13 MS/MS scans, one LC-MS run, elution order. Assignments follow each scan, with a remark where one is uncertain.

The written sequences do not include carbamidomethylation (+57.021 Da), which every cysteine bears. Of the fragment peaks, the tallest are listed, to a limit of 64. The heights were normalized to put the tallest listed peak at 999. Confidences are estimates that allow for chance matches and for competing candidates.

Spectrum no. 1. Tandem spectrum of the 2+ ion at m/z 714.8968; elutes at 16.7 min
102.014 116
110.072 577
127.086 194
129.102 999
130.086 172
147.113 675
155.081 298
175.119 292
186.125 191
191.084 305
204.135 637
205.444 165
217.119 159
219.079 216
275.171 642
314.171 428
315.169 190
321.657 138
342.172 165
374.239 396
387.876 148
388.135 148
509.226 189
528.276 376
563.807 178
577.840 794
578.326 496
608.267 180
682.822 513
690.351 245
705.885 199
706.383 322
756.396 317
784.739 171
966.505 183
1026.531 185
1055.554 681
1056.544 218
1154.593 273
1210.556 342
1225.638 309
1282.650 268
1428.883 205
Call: LRNKEDAIDVAGK
Reliability: highly likely
Alternatives: none
PTMs: none; Backbone bonds with an ion: 5 of 12; Neutral mass: 1427.779 Da
Peak labels:
102.014 116 ?
110.072 577 ?
127.086 194 ?
129.102 999 y1-H2O
130.086 172 y1-NH3
147.113 675 y1
155.081 298 ?
175.119 292 ?
186.125 191 y2-H2O
191.084 305 ?
204.135 637 y2
205.444 165 ?
217.119 159 ?
219.079 216 ?
275.171 642 y3
314.171 428 ?
315.169 190 ?
321.657 138 ?
342.172 165 ?
374.239 396 y4
387.876 148 ?
388.135 148 ?
509.226 189 ?
528.276 376 b9++
563.807 178 ?
577.840 794 ?
578.326 496 ?
608.267 180 ?
682.822 513 ?
690.351 245 ?
705.885 199 prec-H2O++
706.383 322 prec-NH3++
756.396 317 b6
784.739 171 ?
966.505 183 ?
1026.531 185 ?
1055.554 681 b9
1056.544 218 ?
1154.593 273 b10
1210.556 342 ?
1225.638 309 b11
1282.650 268 b12
1428.883 205 ?

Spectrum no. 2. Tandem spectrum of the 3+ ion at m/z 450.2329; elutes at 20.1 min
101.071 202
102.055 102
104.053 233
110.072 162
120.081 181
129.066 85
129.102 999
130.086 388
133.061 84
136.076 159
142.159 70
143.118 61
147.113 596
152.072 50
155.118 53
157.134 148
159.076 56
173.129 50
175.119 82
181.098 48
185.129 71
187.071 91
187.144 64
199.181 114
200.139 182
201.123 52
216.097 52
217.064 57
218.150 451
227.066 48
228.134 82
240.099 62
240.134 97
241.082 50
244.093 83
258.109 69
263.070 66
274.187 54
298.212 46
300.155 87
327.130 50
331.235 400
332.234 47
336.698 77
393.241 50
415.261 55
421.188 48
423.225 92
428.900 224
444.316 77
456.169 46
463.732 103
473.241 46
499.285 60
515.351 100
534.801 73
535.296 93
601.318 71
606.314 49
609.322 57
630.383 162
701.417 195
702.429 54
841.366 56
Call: M[+15.9949]DQEKADAILAK
Reliability: almost certain
Alternatives: none
PTMs: oxidation on M1; Backbone bonds with an ion: 10 of 11; Neutral mass: 1347.677 Da
Peak labels:
101.071 202 imm(Q)
102.055 102 imm(E)
104.053 233 imm(M)
110.072 162 ?
120.081 181 ?
129.066 85 ?
129.102 999 y1-H2O
130.086 388 y1-NH3
133.061 84 ?
136.076 159 ?
142.159 70 ?
143.118 61 ?
147.113 596 y1
152.072 50 ?
155.118 53 ?
157.134 148 ?
159.076 56 ?
173.129 50 ?
175.119 82 ?
181.098 48 ?
185.129 71 ?
187.071 91 ?
187.144 64 ?
199.181 114 ?
200.139 182 y2-H2O
201.123 52 y2-NH3
216.097 52 ?
217.064 57 ?
218.150 451 y2
227.066 48 ?
228.134 82 ?
240.099 62 ?
240.134 97 ?
241.082 50 ?
244.093 83 ?
258.109 69 int. ADA
263.070 66 b2
274.187 54 ?
298.212 46 int. AIL
300.155 87 int. DAI
327.130 50 b3-CH4SO
331.235 400 y3
332.234 47 ?
336.698 77 ?
393.241 50 ?
415.261 55 y8++
421.188 48 ?
423.225 92 ?
428.900 224 prec-CH4SO+++
444.316 77 y4
456.169 46 b4-CH4SO
463.732 103 ?
473.241 46 ?
499.285 60 ?
515.351 100 y5
534.801 73 y10-H2O++
535.296 93 y10-NH3++
601.318 71 y11++
606.314 49 ?
609.322 57 ?
630.383 162 y6
701.417 195 y7
702.429 54 ?
841.366 56 b8-CH4SO

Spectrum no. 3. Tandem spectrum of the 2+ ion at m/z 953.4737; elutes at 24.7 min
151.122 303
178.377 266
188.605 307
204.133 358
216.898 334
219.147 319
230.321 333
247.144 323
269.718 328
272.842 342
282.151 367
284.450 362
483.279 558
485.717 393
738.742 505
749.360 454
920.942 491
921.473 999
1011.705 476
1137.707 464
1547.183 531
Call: FVVHESGKQEDM[+15.9949]VSLGK
Reliability: about even
Alternatives: none
Neutral mass: 1904.933 Da
Peak labels:
151.122 303 ?
178.377 266 ?
188.605 307 ?
204.133 358 y2
216.898 334 ?
219.147 319 a2
230.321 333 ?
247.144 323 b2
269.718 328 ?
272.842 342 ?
282.151 367 ?
284.450 362 ?
483.279 558 b4
485.717 393 ?
738.742 505 ?
749.360 454 ?
920.942 491 ?
921.473 999 prec-CH4SO++
1011.705 476 ?
1137.707 464 ?
1547.183 531 ?

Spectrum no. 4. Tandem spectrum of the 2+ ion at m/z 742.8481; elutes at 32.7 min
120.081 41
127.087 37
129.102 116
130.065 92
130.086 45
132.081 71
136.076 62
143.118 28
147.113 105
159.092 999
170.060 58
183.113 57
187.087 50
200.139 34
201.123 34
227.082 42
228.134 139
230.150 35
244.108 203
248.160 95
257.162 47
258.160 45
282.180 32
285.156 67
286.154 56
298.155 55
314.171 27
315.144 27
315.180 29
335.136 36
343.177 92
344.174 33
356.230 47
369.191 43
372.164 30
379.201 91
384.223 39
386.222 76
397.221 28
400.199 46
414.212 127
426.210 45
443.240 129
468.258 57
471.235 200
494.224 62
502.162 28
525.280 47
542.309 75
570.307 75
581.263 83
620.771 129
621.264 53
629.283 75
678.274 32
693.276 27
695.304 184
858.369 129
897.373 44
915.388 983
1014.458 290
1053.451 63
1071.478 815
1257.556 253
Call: AGVWGVGYNSDMTK
Reliability: almost certain
Alternatives: none
PTMs: none; Backbone bonds with an ion: 11 of 13; Neutral mass: 1483.682 Da
Peak labels:
120.081 41 ?
127.087 37 ?
129.102 116 y1-H2O
130.065 92 ?
130.086 45 y1-NH3
132.081 71 ?
136.076 62 imm(Y)
143.118 28 ?
147.113 105 y1
159.092 999 imm(W)
170.060 58 ?
183.113 57 ?
187.087 50 ?
200.139 34 a3
201.123 34 ?
227.082 42 ?
228.134 139 b3
230.150 35 y2-H2O
244.108 203 int. WG
248.160 95 y2
257.162 47 ?
258.160 45 int. VW-CO
282.180 32 ?
285.156 67 ?
286.154 56 int. VW
298.155 55 ?
314.171 27 ?
315.144 27 ?
315.180 29 ?
335.136 36 int. GYN
343.177 92 int. GVW
344.174 33 ?
356.230 47 ?
369.191 43 ?
372.164 30 ?
379.201 91 y3
384.223 39 ?
386.222 76 a4
397.221 28 ?
400.199 46 int. GVWG
414.212 127 b4
426.210 45 ?
443.240 129 a5
468.258 57 ?
471.235 200 b5
494.224 62 y4
502.162 28 ?
525.280 47 ?
542.309 75 a6
570.307 75 b6
581.263 83 y5
620.771 129 y11-NH3++
621.264 53 ?
629.283 75 y11++
678.274 32 y6-NH3
693.276 27 ?
695.304 184 y6
858.369 129 y7
897.373 44 y8-H2O
915.388 983 y8
1014.458 290 y9
1053.451 63 ?
1071.478 815 y10
1257.556 253 y11

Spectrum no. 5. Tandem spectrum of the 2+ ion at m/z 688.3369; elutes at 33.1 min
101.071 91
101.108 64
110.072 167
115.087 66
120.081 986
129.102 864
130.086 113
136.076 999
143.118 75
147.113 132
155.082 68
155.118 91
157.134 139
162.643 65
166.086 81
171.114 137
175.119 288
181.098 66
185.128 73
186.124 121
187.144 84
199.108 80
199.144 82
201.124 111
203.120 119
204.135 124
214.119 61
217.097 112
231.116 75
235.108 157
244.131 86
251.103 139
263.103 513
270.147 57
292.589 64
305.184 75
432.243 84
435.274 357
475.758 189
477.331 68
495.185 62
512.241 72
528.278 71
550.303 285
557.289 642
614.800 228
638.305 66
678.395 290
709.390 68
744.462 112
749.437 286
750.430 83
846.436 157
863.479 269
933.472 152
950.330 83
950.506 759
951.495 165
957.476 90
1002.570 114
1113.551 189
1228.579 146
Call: FDYSNAKDFIR
Reliability: almost certain
Alternatives: none
PTMs: none; Backbone bonds with an ion: 9 of 10; Neutral mass: 1374.659 Da
Peak labels:
101.071 91 ?
101.108 64 imm(K)
110.072 167 ?
115.087 66 ?
120.081 986 imm(F)
129.102 864 ?
130.086 113 ?
136.076 999 imm(Y)
143.118 75 ?
147.113 132 ?
155.082 68 ?
155.118 91 ?
157.134 139 ?
162.643 65 ?
166.086 81 ?
171.114 137 ?
175.119 288 y1
181.098 66 ?
185.128 73 ?
186.124 121 ?
187.144 84 ?
199.108 80 ?
199.144 82 ?
201.124 111 ?
203.120 119 ?
204.135 124 ?
214.119 61 ?
217.097 112 ?
231.116 75 ?
235.108 157 a2
244.131 86 int. KD
251.103 139 int. YS
263.103 513 b2
270.147 57 ?
292.589 64 ?
305.184 75 ?
432.243 84 y7++
435.274 357 y3
475.758 189 y8++
477.331 68 ?
495.185 62 b4-H2O
512.241 72 ?
528.278 71 ?
550.303 285 y4
557.289 642 y9++
614.800 228 y10++
638.305 66 ?
678.395 290 y5
709.390 68 ?
744.462 112 ?
749.437 286 y6
750.430 83 ?
846.436 157 y7-NH3
863.479 269 y7
933.472 152 y8-NH3
950.330 83 ?
950.506 759 y8
951.495 165 ?
957.476 90 ?
1002.570 114 ?
1113.551 189 y9
1228.579 146 y10

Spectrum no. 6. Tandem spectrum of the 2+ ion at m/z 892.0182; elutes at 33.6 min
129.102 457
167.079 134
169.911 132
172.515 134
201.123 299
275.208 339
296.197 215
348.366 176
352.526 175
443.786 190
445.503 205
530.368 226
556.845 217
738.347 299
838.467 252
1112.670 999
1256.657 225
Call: VTIEVEPEKLDAAIKK
Reliability: highly likely
Alternatives: none
PTMs: none; Backbone bonds with an ion: 5 of 15; Neutral mass: 1782.022 Da
Peak labels:
129.102 457 y1-H2O
167.079 134 ?
169.911 132 ?
172.515 134 ?
201.123 299 b2
275.208 339 y2
296.197 215 b3-H2O
348.366 176 ?
352.526 175 ?
443.786 190 y8++
445.503 205 ?
530.368 226 y5
556.845 217 y10++
738.347 299 ?
838.467 252 ?
1112.670 999 y10
1256.657 225 ?

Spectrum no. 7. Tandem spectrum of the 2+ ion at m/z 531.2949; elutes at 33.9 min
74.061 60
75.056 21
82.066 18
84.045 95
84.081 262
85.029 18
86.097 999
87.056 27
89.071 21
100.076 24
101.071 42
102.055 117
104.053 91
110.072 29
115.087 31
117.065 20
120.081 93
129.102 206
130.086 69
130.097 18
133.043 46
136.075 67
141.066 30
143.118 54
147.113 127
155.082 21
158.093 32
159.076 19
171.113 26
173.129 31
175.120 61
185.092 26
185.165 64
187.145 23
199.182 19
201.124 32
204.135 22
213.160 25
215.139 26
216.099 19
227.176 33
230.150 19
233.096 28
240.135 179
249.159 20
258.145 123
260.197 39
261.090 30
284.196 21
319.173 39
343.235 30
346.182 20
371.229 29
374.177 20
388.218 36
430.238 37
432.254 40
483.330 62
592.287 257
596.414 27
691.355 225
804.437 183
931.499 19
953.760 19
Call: GSILVCLSGR
Reliability: almost certain
Alternatives: none
PTMs: only the fixed ones; Backbone bonds with an ion: 6 of 9; Neutral mass: 1060.575 Da
Peak labels:
74.061 60 ?
75.056 21 ?
82.066 18 ?
84.045 95 ?
84.081 262 ?
85.029 18 ?
86.097 999 imm(L/I)
87.056 27 ?
89.071 21 ?
100.076 24 ?
101.071 42 ?
102.055 117 ?
104.053 91 ?
110.072 29 ?
115.087 31 ?
117.065 20 a2
120.081 93 ?
129.102 206 ?
130.086 69 ?
130.097 18 ?
133.043 46 imm(C(cam))
136.075 67 ?
141.066 30 ?
143.118 54 ?
147.113 127 ?
155.082 21 ?
158.093 32 y1-NH3
159.076 19 ?
171.113 26 ?
173.129 31 int. SI-CO
175.120 61 y1
185.092 26 ?
185.165 64 int. LV-CO
187.145 23 ?
199.182 19 int. IL-CO
201.124 32 int. SI
204.135 22 ?
213.160 25 int. LV
215.139 26 ?
216.099 19 ?
227.176 33 int. IL
230.150 19 a3
233.096 28 ?
240.135 179 b3-H2O
249.159 20 ?
258.145 123 b3
260.197 39 ?
261.090 30 ?
284.196 21 ?
319.173 39 y3
343.235 30 a4
346.182 20 y6++
371.229 29 b4
374.177 20 ?
388.218 36 ?
430.238 37 ?
432.254 40 y4
483.330 62 ?
592.287 257 y5
596.414 27 ?
691.355 225 y6
804.437 183 y7
931.499 19 ?
953.760 19 ?

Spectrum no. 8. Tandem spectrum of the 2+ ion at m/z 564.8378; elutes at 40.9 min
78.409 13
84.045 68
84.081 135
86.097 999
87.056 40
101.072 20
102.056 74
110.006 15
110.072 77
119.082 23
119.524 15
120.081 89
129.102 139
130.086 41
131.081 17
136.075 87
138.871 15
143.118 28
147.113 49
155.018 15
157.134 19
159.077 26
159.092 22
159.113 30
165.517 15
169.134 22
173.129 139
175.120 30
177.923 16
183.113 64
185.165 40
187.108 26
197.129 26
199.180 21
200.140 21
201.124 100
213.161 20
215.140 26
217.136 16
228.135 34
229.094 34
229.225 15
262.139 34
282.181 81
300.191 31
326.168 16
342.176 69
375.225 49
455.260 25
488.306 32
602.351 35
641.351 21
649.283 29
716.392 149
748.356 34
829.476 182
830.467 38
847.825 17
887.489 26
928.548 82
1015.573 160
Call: ISVINNLLDK
Reliability: almost certain
Alternatives: none
PTMs: none; Backbone bonds with an ion: 9 of 9; Neutral mass: 1127.661 Da
Peak labels:
78.409 13 ?
84.045 68 ?
84.081 135 imm(K-NH3)
86.097 999 imm(L/I)
87.056 40 imm(N)
101.072 20 ?
102.056 74 ?
110.006 15 ?
110.072 77 ?
119.082 23 ?
119.524 15 ?
120.081 89 ?
129.102 139 y1-H2O
130.086 41 y1-NH3
131.081 17 ?
136.075 87 ?
138.871 15 ?
143.118 28 ?
147.113 49 y1
155.018 15 ?
157.134 19 ?
159.077 26 ?
159.092 22 ?
159.113 30 int. SV-CO
165.517 15 ?
169.134 22 ?
173.129 139 a2
175.120 30 ?
177.923 16 ?
183.113 64 b2-H2O
185.165 40 int. VI-CO
187.108 26 int. SV
197.129 26 ?
199.180 21 ?
200.140 21 int. IN-CO
201.124 100 b2
213.161 20 int. VI
215.140 26 ?
217.136 16 ?
228.135 34 int. IN
229.094 34 int. NN
229.225 15 ?
262.139 34 y2
282.181 81 b3-H2O
300.191 31 b3
326.168 16 ?
342.176 69 int. INN
375.225 49 y3
455.260 25 int. INNL
488.306 32 y4
602.351 35 y5
641.351 21 b6
649.283 29 ?
716.392 149 y6
748.356 34 ?
829.476 182 y7
830.467 38 ?
847.825 17 ?
887.489 26 ?
928.548 82 y8
1015.573 160 y9

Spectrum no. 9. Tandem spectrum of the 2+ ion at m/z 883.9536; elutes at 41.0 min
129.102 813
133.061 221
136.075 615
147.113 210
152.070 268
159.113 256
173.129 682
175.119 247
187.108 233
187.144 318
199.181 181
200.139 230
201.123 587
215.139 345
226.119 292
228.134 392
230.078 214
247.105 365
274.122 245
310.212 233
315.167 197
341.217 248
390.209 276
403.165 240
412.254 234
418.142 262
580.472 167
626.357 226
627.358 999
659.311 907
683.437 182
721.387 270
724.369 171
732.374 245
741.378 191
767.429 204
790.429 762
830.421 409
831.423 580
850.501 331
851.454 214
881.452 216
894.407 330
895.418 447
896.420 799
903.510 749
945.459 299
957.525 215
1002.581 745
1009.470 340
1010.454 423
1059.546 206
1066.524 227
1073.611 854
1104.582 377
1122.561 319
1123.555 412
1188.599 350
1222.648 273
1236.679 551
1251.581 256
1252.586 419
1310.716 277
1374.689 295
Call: LCEQYAVLYPQLNR
Reliability: almost certain
Alternatives: none
PTMs: only the fixed ones; Backbone bonds with an ion: 9 of 13; Neutral mass: 1765.893 Da
Peak labels:
129.102 813 ?
133.061 221 ?
136.075 615 imm(Y)
147.113 210 ?
152.070 268 ?
159.113 256 ?
173.129 682 ?
175.119 247 y1
187.108 233 ?
187.144 318 ?
199.181 181 ?
200.139 230 ?
201.123 587 ?
215.139 345 ?
226.119 292 ?
228.134 392 ?
230.078 214 ?
247.105 365 ?
274.122 245 b2
310.212 233 ?
315.167 197 ?
341.217 248 ?
390.209 276 ?
403.165 240 b3
412.254 234 ?
418.142 262 int. CEQ
580.472 167 ?
626.357 226 ?
627.358 999 y5
659.311 907 ?
683.437 182 ?
721.387 270 ?
724.369 171 ?
732.374 245 ?
741.378 191 ?
767.429 204 ?
790.429 762 y6
830.421 409 ?
831.423 580 ?
850.501 331 ?
851.454 214 ?
881.452 216 ?
894.407 330 ?
895.418 447 ?
896.420 799 ?
903.510 749 y7
945.459 299 ?
957.525 215 ?
1002.581 745 y8
1009.470 340 ?
1010.454 423 ?
1059.546 206 ?
1066.524 227 ?
1073.611 854 y9
1104.582 377 ?
1122.561 319 ?
1123.555 412 ?
1188.599 350 ?
1222.648 273 ?
1236.679 551 y10
1251.581 256 ?
1252.586 419 ?
1310.716 277 ?
1374.689 295 ?

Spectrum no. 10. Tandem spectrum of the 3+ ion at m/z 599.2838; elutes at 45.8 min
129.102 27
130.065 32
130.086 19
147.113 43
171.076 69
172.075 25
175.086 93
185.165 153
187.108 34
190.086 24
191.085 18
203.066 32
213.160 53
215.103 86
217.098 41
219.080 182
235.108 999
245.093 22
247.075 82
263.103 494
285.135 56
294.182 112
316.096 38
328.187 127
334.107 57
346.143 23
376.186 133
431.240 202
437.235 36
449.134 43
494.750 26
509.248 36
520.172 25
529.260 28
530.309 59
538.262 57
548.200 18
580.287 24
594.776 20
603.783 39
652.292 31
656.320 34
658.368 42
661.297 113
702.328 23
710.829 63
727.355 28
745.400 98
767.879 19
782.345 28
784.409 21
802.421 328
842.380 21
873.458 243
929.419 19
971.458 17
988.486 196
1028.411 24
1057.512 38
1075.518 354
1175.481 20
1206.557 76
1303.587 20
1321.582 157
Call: DFLVDMSDAGSQVHFK
Reliability: almost certain
Alternatives: none
PTMs: none; Backbone bonds with an ion: 14 of 15; Neutral mass: 1794.830 Da
Peak labels:
129.102 27 y1-H2O
130.065 32 ?
130.086 19 y1-NH3
147.113 43 y1
171.076 69 ?
172.075 25 ?
175.086 93 ?
185.165 153 int. LV-CO
187.108 34 int. VD-CO
190.086 24 ?
191.085 18 int. MS-CO
203.066 32 int. SD
213.160 53 int. LV
215.103 86 int. VD
217.098 41 ?
219.080 182 int. MS
235.108 999 a2
245.093 22 b2-H2O
247.075 82 int. DM
263.103 494 b2
285.135 56 int. HF
294.182 112 y2
316.096 38 int. DMS-H2O
328.187 127 int. LVD
334.107 57 int. DMS
346.143 23 int. VDM
376.186 133 b3
431.240 202 y3
437.235 36 y8++
449.134 43 int. DMSD
494.750 26 y9++
509.248 36 ?
520.172 25 ?
529.260 28 y10-H2O++
530.309 59 y4
538.262 57 y10++
548.200 18 ?
580.287 24 ?
594.776 20 y11-H2O++
603.783 39 y11++
652.292 31 y12-H2O++
656.320 34 ?
658.368 42 y5
661.297 113 y12++
702.328 23 ?
710.829 63 y13++
727.355 28 ?
745.400 98 y6
767.879 19 ?
782.345 28 ?
784.409 21 y7-H2O
802.421 328 y7
842.380 21 ?
873.458 243 y8
929.419 19 ?
971.458 17 y9-NH3
988.486 196 y9
1028.411 24 ?
1057.512 38 y10-H2O
1075.518 354 y10
1175.481 20 ?
1206.557 76 y11
1303.587 20 ?
1321.582 157 y12

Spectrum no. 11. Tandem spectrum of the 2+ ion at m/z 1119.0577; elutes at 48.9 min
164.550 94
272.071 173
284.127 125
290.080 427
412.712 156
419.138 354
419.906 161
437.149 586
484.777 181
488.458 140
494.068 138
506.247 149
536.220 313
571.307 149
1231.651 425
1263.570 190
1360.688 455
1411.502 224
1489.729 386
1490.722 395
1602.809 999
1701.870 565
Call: ECFVVLEEGADASKIEAEIK
Reliability: highly likely
Alternatives: none
PTMs: only the fixed ones; Backbone bonds with an ion: 7 of 19; Neutral mass: 2236.101 Da
Peak labels:
164.550 94 ?
272.071 173 b2-H2O
284.127 125 ?
290.080 427 b2
412.712 156 ?
419.138 354 b3-H2O
419.906 161 ?
437.149 586 b3
484.777 181 ?
488.458 140 ?
494.068 138 ?
506.247 149 ?
536.220 313 b4
571.307 149 y5-H2O
1231.651 425 y12
1263.570 190 ?
1360.688 455 y13
1411.502 224 ?
1489.729 386 y14
1490.722 395 y14 iso1
1602.809 999 y15
1701.870 565 y16

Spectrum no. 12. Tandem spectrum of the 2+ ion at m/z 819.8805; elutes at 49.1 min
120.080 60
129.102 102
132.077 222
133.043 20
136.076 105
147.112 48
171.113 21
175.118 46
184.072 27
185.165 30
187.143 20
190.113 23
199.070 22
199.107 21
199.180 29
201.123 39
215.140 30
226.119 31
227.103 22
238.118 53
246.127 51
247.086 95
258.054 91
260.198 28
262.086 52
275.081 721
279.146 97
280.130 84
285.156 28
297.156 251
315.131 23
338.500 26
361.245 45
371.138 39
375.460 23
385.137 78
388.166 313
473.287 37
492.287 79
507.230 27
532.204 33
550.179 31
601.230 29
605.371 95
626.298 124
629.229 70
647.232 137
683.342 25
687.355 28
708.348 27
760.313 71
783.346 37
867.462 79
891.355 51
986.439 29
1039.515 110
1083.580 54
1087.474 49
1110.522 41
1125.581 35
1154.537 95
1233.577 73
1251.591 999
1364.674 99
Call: NCLPDGDFDLMTLK
Reliability: almost certain
Alternatives: none
PTMs: only the fixed ones; Backbone bonds with an ion: 10 of 13; Neutral mass: 1637.746 Da
Peak labels:
120.080 60 imm(F)
129.102 102 y1-H2O
132.077 222 ?
133.043 20 imm(C(cam))
136.076 105 ?
147.112 48 y1
171.113 21 ?
175.118 46 ?
184.072 27 ?
185.165 30 ?
187.143 20 int. TL-CO
190.113 23 ?
199.070 22 ?
199.107 21 ?
199.180 29 ?
201.123 39 ?
215.140 30 int. TL
226.119 31 ?
227.103 22 ?
238.118 53 ?
246.127 51 ?
247.086 95 a2
258.054 91 b2-NH3
260.198 28 y2
262.086 52 ?
275.081 721 b2
279.146 97 ?
280.130 84 ?
285.156 28 ?
297.156 251 ?
315.131 23 ?
338.500 26 ?
361.245 45 y3
371.138 39 b3-NH3
375.460 23 ?
385.137 78 int. PDGD
388.166 313 b3
473.287 37 ?
492.287 79 y4
507.230 27 int. FDLM
532.204 33 int. PDGDF
550.179 31 ?
601.230 29 ?
605.371 95 y5
626.298 124 y11++
629.229 70 ?
647.232 137 int. PDGDFD
683.342 25 ?
687.355 28 ?
708.348 27 ?
760.313 71 ?
783.346 37 ?
867.462 79 y7
891.355 51 ?
986.439 29 ?
1039.515 110 y9
1083.580 54 ?
1087.474 49 ?
1110.522 41 ?
1125.581 35 ?
1154.537 95 y10
1233.577 73 y11-H2O
1251.591 999 y11
1364.674 99 y12

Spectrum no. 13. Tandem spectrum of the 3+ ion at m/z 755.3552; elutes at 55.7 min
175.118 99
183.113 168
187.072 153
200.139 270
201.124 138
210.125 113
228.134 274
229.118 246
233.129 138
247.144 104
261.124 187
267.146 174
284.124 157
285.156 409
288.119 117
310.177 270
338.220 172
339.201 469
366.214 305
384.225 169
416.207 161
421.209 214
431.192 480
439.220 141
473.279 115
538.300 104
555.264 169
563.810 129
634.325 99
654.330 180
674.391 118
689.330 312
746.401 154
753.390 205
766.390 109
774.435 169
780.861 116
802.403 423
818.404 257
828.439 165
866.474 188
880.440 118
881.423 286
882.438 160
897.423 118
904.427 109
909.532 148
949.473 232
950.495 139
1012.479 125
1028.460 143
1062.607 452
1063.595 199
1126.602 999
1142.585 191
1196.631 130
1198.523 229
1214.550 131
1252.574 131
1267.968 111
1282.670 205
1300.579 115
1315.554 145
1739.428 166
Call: KYNPADIFTGEM[+15.9949]DDLVEYK
Reliability: highly likely
Alternatives: none
PTMs: oxidation on M12; Backbone bonds with an ion: 8 of 18; Neutral mass: 2263.044 Da
Peak labels:
175.118 99 ?
183.113 168 ?
187.072 153 ?
200.139 270 ?
201.124 138 ?
210.125 113 ?
228.134 274 ?
229.118 246 ?
233.129 138 ?
247.144 104 ?
261.124 187 ?
267.146 174 ?
284.124 157 ?
285.156 409 ?
288.119 117 ?
310.177 270 y2
338.220 172 ?
339.201 469 ?
366.214 305 ?
384.225 169 ?
416.207 161 ?
421.209 214 y3-H2O
431.192 480 ?
439.220 141 y3
473.279 115 ?
538.300 104 ?
555.264 169 ?
563.810 129 ?
634.325 99 ?
654.330 180 ?
674.391 118 ?
689.330 312 b6
746.401 154 ?
753.390 205 ?
766.390 109 y6
774.435 169 ?
780.861 116 ?
802.403 423 b7
818.404 257 ?
828.439 165 ?
866.474 188 ?
880.440 118 ?
881.423 286 y7
882.438 160 ?
897.423 118 ?
904.427 109 b16-H2O++
909.532 148 ?
949.473 232 b8
950.495 139 ?
1012.479 125 ?
1028.460 143 y8
1062.607 452 ?
1063.595 199 ?
1126.602 999 ?
1142.585 191 ?
1196.631 130 ?
1198.523 229 ?
1214.550 131 ?
1252.574 131 ?
1267.968 111 ?
1282.670 205 ?
1300.579 115 ?
1315.554 145 y11
1739.428 166 ?

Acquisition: The study covers Anaerostipes caccae and Pseudoramibacter alactolyticus. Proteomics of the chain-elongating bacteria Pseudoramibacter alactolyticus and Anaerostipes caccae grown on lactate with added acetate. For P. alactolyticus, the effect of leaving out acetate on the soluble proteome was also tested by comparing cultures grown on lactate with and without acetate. Recorded for this sample: material: cells; time: mid-exponential phase. The protease here was trypsin. For these measurements the instrument was Q Exactive and fragmentation was done by HCD.